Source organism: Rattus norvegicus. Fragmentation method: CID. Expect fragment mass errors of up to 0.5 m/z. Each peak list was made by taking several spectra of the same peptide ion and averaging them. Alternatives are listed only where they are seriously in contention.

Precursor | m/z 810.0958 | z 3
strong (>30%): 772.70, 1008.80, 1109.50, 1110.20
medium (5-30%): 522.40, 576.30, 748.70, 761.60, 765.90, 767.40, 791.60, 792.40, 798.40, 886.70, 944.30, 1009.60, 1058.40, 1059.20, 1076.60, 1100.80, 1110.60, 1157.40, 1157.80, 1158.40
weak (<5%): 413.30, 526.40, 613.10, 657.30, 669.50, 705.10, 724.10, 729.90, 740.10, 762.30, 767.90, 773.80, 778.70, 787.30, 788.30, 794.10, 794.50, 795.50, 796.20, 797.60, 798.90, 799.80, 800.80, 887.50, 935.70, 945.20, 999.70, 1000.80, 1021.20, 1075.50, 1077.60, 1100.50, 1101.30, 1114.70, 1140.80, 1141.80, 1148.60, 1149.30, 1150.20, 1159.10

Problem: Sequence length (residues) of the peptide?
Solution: Its length is 21 residues.

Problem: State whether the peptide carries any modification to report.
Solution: Nope.

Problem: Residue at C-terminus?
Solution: That is lysine (K).

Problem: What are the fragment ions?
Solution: y4 = 526.40 | y11++ = 669.50 | y12++ +A = 705.10 | y13++ +S = 748.70 | y15++ +YL = 886.70 | y16++ +D = 944.30 | y18++ +VE = 1058.40 | y19++ +C = 1109.50 | y20++ +P = 1158.40 | y20+++ = 772.70 | b6 = 657.30 | b20+++ = 761.60 | y17++ or b18++ = 1008.80

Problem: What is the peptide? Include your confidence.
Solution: {"LPCVEDYLSAILNRLCVLHEK": "near certain"}

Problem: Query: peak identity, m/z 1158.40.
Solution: The m/z 1158.40 peak is y20++, meaning the last 20 residues (PCVEDYLSAILNRLCVLHEK), charge 2+.